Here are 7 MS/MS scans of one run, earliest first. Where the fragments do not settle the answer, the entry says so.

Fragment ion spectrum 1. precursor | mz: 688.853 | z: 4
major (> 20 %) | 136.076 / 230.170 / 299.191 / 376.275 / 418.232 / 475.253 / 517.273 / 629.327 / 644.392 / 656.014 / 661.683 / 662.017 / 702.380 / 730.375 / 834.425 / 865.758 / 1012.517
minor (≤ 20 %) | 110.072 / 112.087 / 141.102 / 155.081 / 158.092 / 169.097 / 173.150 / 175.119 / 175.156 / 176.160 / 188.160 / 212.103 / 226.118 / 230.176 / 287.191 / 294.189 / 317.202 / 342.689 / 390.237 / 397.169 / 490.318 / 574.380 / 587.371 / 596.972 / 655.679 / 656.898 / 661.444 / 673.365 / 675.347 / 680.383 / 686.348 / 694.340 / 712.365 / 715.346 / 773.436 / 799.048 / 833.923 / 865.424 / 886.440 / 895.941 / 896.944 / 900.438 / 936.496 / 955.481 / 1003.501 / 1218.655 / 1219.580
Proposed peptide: (tmt)-GMGPGTPAGYGR(me)GREEYEGPNK(tmt)
P(correct): 40%
Next best: (tmt)-GMGPGTPAGYGRGR(me)EEYEGPNK(tmt) (confidence 40%)
Observed mass: 2751.383 Da
Peak annotations under the best match: 376.275 [y1]; 490.318 [y2]; 587.371 [y3]; 294.189 [y3(2+)]; 644.392 [y4]; 773.436 [y5]; 936.496 [y6]; 287.191 [b1]; 418.232 [b2]; 475.253 [b3]; 629.327 [b5]; 730.375 [b6]; 955.481 [b9]; 1003.501 [y16-NH3(2+)]; 712.365 [b6-H2O]; 900.438 [b16-NH3(2+)]; 390.237 [a2]; 702.380 [a6]; 212.103 [int. GPG]; 226.118 [int. PAG]; 112.087 [Imm-R-NH3]; 136.076 [Imm-Y]; 230.170 [intact tag]

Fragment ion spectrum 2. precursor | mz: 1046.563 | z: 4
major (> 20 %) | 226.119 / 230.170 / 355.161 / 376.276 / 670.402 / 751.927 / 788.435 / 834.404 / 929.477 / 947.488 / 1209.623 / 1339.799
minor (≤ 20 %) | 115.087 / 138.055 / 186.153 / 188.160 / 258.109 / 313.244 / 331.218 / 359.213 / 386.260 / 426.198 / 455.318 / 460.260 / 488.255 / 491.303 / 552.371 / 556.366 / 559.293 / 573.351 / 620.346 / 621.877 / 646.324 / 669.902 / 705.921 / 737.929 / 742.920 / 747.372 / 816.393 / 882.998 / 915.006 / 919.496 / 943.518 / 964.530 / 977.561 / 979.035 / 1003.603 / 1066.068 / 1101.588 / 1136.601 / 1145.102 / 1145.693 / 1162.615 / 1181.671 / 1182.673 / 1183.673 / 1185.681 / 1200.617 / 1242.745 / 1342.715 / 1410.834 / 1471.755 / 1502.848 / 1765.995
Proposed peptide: (tmt)-EEASTSLPTK(tmt)PTQGASSASEPQEAPPK(tmt)PAEDK(tmt) via the M+1 peak
P(correct): 99%
Observed mass: 4182.223 Da (M+1 peak); Residues the ladder does not order: P8-K10, P11-Q13, P21-E23, P28-A29
Peak annotations: 376.276 [y1]; 491.303 [y2]; 620.346 [y3]; 788.435 [y5]; 1145.693 [y6]; 573.351 [y6(2+)]; 1242.745 [y7]; 621.877 [y7(2+)]; 1339.799 [y8]; 670.402 [y8(2+)]; 1410.834 [y9]; 705.921 [y9(2+)]; 882.998 [y12(2+)]; 359.213 [b1]; 488.255 [b2]; 559.293 [b3]; 646.324 [b4]; 747.372 [b5]; 834.404 [b6]; 947.488 [b7]; 1502.848 [b10]; 751.927 [b10(2+)]; 915.006 [b13(2+)]; 943.518 [b14(2+)]; 979.035 [b15(2+)]; 1066.068 [b17(2+)]; 1101.588 [b18(2+)]; 1145.102 [b19(2+)]; 1209.623 [b20(2+)]; 816.393 [b6-H2O]; 929.477 [b7-H2O]; 742.920 [b10-H2O(2+)]; 1200.617 [b20-H2O(2+)]; 331.218 [a1]; 460.260 [a2]; 919.496 [a7]; 226.119 [int. PQ]; 258.109 [int. QE]; 355.161 [int. EPQ]; 426.198 [int. PQEA]; 455.318 [int. K(tmt)P]; 552.371 [int. PPK(tmt)]; 556.366 [int. PTK(tmt)]; 230.170 [intact tag]

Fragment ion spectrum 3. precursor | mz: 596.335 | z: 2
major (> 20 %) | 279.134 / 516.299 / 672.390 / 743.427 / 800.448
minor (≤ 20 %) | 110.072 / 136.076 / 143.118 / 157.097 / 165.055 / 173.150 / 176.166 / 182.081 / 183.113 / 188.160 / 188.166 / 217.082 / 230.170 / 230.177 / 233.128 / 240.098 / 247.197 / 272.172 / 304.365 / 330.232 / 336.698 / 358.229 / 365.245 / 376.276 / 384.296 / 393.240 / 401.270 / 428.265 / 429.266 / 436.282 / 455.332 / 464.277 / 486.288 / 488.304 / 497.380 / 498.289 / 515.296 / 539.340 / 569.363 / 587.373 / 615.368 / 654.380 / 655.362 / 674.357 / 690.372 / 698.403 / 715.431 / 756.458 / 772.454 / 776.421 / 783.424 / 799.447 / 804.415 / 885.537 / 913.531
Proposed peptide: (tmt)-QASVGAGIPY
P(correct): 99%
Observed mass: 1190.655 Da; Residues the ladder does not order: none
Peak annotations: 182.081 [y1]; 279.134 [y2]; 358.229 [b1]; 429.266 [b2]; 516.299 [b3]; 615.368 [b4]; 672.390 [b5]; 743.427 [b6]; 800.448 [b7]; 913.531 [b8]; 498.289 [b3-H2O]; 654.380 [b5-H2O]; 655.362 [b5-NH3]; 783.424 [b7-NH3]; 330.232 [a1]; 401.270 [a2]; 488.304 [a3]; 587.373 [a4]; 715.431 [a6]; 772.454 [a7]; 885.537 [a8]; 157.097 [int. VG]; 136.076 [Imm-Y]; 230.170 [intact tag]

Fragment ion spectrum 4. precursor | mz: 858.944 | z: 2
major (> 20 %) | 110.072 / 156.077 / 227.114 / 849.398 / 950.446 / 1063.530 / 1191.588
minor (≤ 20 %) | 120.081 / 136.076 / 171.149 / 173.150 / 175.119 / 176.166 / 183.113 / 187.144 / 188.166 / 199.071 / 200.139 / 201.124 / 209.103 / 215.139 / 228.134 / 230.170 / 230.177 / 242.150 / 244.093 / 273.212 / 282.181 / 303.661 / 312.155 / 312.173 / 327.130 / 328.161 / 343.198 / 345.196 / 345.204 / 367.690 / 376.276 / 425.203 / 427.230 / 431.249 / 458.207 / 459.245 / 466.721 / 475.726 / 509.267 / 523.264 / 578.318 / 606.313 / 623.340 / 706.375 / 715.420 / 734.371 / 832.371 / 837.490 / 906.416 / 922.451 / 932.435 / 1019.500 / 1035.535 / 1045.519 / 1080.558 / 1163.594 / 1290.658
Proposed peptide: (tmt)-DNFQDTLQVVTAH
P(correct): 99%
Observed mass: 1715.873 Da; Residues the ladder does not order: none
Peak annotations: 156.077 [y1]; 227.114 [y2]; 328.161 [y3]; 427.230 [y4]; 345.196 [b1]; 459.245 [b2]; 606.313 [b3]; 734.371 [b4]; 849.398 [b5]; 950.446 [b6]; 1063.530 [b7]; 1191.588 [b8]; 1290.658 [b9]; 209.103 [y2-H2O]; 832.371 [b5-NH3]; 932.435 [b6-H2O]; 1045.519 [b7-H2O]; 431.249 [a2]; 578.318 [a3]; 706.375 [a4]; 922.451 [a6]; 1035.535 [a7]; 1163.594 [a8]; 183.113 [int. VT-H2O]; 187.144 [int. TL-CO]; 200.139 [int. QV-CO]; 201.124 [int. VT]; 215.139 [int. TL]; 228.134 [int. QV]; 242.150 [int. LQ]; 244.093 [int. QD]; 343.198 [int. TLQ]; 110.072 [Imm-H]; 120.081 [Imm-F]; 230.170 [intact tag]

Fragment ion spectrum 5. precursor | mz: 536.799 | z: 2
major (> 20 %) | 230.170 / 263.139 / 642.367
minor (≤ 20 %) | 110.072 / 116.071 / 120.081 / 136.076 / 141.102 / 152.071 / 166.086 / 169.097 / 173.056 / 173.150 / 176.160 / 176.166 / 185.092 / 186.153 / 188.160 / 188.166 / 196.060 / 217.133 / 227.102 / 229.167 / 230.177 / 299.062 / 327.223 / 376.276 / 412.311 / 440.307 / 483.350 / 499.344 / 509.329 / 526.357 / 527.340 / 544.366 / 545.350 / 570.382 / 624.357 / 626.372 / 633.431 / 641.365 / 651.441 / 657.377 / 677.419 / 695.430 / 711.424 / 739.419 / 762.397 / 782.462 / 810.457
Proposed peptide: (tmt)-PLSDPAPF
P(correct): 99%
Observed mass: 1071.583 Da; Residues the ladder does not order: none
Peak annotations: 166.086 [y1]; 263.139 [y2]; 327.223 [b1]; 440.307 [b2]; 527.340 [b3]; 642.367 [b4]; 739.419 [b5]; 810.457 [b6]; 509.329 [b3-H2O]; 624.357 [b4-H2O]; 412.311 [a2]; 499.344 [a3]; 711.424 [a5]; 782.462 [a6]; 141.102 [int. PA-CO]; 169.097 [int. PA]; 120.081 [Imm-F]; 230.170 [intact tag]

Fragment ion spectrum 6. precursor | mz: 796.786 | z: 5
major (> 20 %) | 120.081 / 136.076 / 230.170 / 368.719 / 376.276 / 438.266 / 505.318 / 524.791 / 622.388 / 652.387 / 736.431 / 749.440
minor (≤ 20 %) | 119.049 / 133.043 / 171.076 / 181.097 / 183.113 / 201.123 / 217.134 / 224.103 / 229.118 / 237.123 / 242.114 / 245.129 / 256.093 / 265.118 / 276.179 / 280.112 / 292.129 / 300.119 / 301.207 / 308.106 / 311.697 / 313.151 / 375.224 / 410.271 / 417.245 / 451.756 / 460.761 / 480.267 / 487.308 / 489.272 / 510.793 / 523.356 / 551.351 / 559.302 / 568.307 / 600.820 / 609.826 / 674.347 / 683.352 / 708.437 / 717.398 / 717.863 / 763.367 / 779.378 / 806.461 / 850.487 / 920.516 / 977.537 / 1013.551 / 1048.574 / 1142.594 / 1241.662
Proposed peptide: (tmt)-AHIANPSGASTEC(cam)FVTDNADGTYQVEYTPFEK(tmt) via the M+2 peak
P(correct): 98%
Observed mass: 3978.894 Da (M+2 peak); Residues the ladder does not order: T11-E12, F14-Q24
Peak annotations: 376.276 [y1]; 505.318 [y2]; 652.387 [y3]; 749.440 [y4]; 375.224 [y4(2+)]; 850.487 [y5]; 1013.551 [y6]; 1142.594 [y7]; 1241.662 [y8]; 301.207 [b1]; 438.266 [b2]; 551.351 [b3]; 276.179 [b3(2+)]; 622.388 [b4]; 311.697 [b4(2+)]; 736.431 [b5]; 368.719 [b5(2+)]; 417.245 [b6(2+)]; 920.516 [b7]; 460.761 [b7(2+)]; 977.537 [b8]; 489.272 [b8(2+)]; 1048.574 [b9]; 524.791 [b9(2+)]; 568.307 [b10(2+)]; 683.352 [b12(2+)]; 763.367 [b13(2+)]; 487.308 [y2-H2O]; 451.756 [b7-H2O(2+)]; 480.267 [b8-H2O(2+)]; 559.302 [b10-H2O(2+)]; 609.826 [b11-H2O(2+)]; 674.347 [b12-H2O(2+)]; 410.271 [a2]; 523.356 [a3]; 708.437 [a5]; 183.113 [int. VT-H2O]; 201.123 [int. VT]; 217.134 [int. PF-CO]; 224.103 [int. PSG-H2O]; 229.118 [int. VE]; 237.123 [int. TY-CO]; 242.114 [int. PSG]; 245.129 [int. PF]; 265.118 [int. TY]; 280.112 [int. C(cam)F-CO]; 292.129 [int. YQ]; 308.106 [int. C(cam)F]; 313.151 [int. PSGA]; 120.081 [Imm-F]; 133.043 [Imm-C(cam)]; 136.076 [Imm-Y]; 230.170 [intact tag]

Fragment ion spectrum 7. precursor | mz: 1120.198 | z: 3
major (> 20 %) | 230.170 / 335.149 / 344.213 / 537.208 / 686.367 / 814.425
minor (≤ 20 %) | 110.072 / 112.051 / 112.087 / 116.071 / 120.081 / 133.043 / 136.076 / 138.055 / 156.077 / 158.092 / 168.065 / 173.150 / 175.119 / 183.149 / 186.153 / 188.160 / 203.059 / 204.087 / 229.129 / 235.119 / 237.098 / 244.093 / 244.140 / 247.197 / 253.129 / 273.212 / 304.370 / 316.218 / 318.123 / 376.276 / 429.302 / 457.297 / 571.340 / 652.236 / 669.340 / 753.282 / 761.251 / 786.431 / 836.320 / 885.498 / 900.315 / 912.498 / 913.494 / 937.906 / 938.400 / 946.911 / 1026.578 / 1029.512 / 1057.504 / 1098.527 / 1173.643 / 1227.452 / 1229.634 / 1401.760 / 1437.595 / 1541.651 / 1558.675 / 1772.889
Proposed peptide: (tmt)-NLNDQVLFIDQGNRPLFEDM(ox)TDSDC(cam)R via the M+1 peak
P(correct): 99%
Observed mass: 3357.572 Da (M+1 peak); Residues the ladder does not order: I9-D10, Q11-D19, S23-D24
Peak annotations: 175.119 [y1]; 335.149 [y2]; 537.208 [y4]; 652.236 [y5]; 753.282 [y6]; 900.315 [y7]; 344.213 [b1]; 457.297 [b2]; 571.340 [b3]; 686.367 [b4]; 814.425 [b5]; 913.494 [b6]; 1026.578 [b7]; 1173.643 [b8]; 1401.760 [b10]; 1229.634 [b19(2+)]; 158.092 [y1-NH3]; 318.123 [y2-NH3]; 836.320 [y7-CH4SO]; 1227.452 [y10-CH4SO]; 1437.595 [y12-CH4SO]; 669.340 [b4-NH3]; 316.218 [a1]; 429.302 [a2]; 786.431 [a5]; 885.498 [a6]; 1098.527 [parent-CH4SO(3+)]; 244.093 [int. DQ]; 112.087 [Imm-R-NH3]; 120.081 [Imm-F]; 133.043 [Imm-C(cam)]; 230.170 [intact tag]

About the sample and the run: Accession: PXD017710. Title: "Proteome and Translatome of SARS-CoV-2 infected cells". Sample species: Homo sapiens. Conditions of this sample: run type: fraction series; material: cells; fraction: 3. The enzyme used for digestion was trypsin. The spectra come from Q Exactive HF, and fragmentation was by HCD.